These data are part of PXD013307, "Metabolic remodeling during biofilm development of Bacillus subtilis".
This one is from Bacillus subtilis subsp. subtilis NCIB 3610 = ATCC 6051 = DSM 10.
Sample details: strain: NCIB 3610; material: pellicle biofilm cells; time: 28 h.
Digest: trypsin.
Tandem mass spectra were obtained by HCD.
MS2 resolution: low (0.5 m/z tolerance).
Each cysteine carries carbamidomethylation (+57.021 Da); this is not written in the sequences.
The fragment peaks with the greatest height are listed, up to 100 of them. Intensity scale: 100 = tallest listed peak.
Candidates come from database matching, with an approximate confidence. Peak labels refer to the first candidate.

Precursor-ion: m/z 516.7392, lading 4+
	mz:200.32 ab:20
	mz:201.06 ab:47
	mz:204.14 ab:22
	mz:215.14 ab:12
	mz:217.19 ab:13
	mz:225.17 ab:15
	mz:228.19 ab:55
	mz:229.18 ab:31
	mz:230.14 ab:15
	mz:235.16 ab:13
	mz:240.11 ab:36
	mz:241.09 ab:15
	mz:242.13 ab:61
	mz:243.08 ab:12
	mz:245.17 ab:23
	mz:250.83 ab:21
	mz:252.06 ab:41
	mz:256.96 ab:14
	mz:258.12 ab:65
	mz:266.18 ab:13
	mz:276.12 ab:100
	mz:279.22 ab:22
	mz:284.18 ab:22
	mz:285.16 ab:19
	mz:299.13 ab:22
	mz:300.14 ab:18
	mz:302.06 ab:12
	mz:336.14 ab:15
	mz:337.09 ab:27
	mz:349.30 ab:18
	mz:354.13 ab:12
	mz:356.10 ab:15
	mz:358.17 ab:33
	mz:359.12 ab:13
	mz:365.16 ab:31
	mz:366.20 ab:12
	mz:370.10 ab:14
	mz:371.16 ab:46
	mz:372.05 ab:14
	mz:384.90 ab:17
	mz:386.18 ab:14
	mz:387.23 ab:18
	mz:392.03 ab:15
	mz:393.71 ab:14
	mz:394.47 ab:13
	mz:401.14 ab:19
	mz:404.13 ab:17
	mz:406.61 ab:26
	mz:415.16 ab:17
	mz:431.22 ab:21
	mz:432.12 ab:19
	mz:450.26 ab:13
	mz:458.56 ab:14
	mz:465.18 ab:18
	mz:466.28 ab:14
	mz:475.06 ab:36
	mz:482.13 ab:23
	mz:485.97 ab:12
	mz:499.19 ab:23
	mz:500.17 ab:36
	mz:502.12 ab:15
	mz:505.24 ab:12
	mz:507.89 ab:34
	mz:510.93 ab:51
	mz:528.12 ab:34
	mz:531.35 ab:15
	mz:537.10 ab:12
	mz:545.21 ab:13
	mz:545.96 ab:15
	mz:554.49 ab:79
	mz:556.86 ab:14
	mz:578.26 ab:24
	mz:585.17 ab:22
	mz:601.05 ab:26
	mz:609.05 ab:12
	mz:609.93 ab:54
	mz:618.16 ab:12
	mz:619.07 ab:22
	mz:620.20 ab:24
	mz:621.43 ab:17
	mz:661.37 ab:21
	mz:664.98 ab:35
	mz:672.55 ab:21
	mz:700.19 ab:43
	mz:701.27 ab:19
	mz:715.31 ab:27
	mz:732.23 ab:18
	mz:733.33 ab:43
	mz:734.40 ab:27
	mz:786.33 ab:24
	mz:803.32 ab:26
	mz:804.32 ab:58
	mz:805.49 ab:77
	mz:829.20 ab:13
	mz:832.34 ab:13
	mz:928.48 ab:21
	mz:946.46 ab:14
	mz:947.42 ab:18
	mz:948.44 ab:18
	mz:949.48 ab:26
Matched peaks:
m/z 284.18: y2 +HK
m/z 431.22: y3 +F
m/z 578.26: y4 +F
m/z 715.31: y5 +H
m/z 358.17: y5(2+)
m/z 786.33: y6 +A
m/z 949.48: y7 +Y
m/z 510.93: y8(2+) +A
m/z 554.49: y9(2+) +S
m/z 252.06: b3 +GHG
m/z 365.16: b4 +L
m/z 528.12: b5 +Y
m/z 585.17: b6 +G
m/z 700.19: b7 +D
m/z 829.20: b8 +E
m/z 701.27: b7 isotope
Best hit: GHGLYGDEQSAYAHFFHK (confidence 0.99)
Formula: C95H126N26O27 | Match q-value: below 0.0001 | Organism: Bacillus subtilis | Precursor neutral mass: 2062.928 Da | Residues the ladder does not order: G1-G3, H17-K18